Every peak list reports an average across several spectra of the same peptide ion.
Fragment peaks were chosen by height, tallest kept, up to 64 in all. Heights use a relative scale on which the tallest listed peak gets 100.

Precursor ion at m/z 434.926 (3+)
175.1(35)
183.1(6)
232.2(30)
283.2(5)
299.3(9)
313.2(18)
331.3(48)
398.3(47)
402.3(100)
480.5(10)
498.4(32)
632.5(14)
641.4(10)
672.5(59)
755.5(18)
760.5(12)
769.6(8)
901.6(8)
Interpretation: RVGLVFTQAVGR (confident, 99%)
Elemental formula: C58H99N19O15
Backbone bonds with an ion: 6 of 11
Stretches of unproven order: R1-G3, L4-F6, T7-Q8
Annotated peaks: y1 (175.1); y2 (232.2); y3 (331.3); y4 (402.3); b3 (313.2); b6 (672.5); b8 (901.6); y7-H2O (760.5); b7-H2O (755.5); a4 (398.3)

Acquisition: Species sampled: Zea mays. Frag. method: HCD. Fragment tolerance: 0.5 m/z.